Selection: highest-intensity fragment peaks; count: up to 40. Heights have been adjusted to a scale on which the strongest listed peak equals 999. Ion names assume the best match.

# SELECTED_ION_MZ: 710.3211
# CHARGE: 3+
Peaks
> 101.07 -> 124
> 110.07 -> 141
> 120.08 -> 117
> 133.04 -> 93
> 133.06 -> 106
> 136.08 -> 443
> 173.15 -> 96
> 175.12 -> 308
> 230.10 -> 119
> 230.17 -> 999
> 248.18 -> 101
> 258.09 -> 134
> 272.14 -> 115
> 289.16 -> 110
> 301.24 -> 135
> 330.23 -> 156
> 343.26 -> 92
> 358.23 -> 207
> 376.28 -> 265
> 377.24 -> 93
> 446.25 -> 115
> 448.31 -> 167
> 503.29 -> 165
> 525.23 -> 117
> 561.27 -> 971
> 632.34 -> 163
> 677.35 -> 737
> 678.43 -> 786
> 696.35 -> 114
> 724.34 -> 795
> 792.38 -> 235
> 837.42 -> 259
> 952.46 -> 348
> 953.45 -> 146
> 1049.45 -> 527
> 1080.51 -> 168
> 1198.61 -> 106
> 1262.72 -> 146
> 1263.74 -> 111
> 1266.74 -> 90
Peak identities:
175.12	y1 +R
289.16	y2 +N
503.29	y4 +TI
632.34	y5 +E
1049.45	y8 +PC(cam)C(cam)
525.23	y8^2
446.25	b2 +(tmt)-TD
561.27	b3 +D
724.34	b4 +Y
837.42	b5 +L
1080.51	b7 +DQ
272.14	y2-NH3
230.10	PC(cam)-CO internal
258.09	PC(cam) internal
101.07	Imm-Q
133.04	Imm-C(cam)
136.08	Imm-Y
230.17	intact tag
First choice: (tmt)-TDDYLDQPC(cam)C(cam)ETINR [confident]
Chemical formula: C84[13C]4H138N23[15N]O33S2 | Calculated mass: 2127.9404 Da | Error: +0.5 ppm | Cleavages seen: 9 of 14 | From protein: Rab GDP dissociation inhibitor beta (Gdi2, P50399) | Precursor neutral mass: 2127.941 Da | Order not shown by the fragments: T1-D2, D6-Q7, P8-C10, T12-I13

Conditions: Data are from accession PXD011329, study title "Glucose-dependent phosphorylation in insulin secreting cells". The sample derives from Rattus norvegicus. The sample: strain: INS-1E; material: cell lysate; medium: Krebs-Ringer bicarbonate HEPES buffer; multiplexed conditions: high glucose 16.7 mM and low glucose 2.5 mM at 5, 30 and 60 min. The protease here was trypsin. Run on LTQ Orbitrap Elite.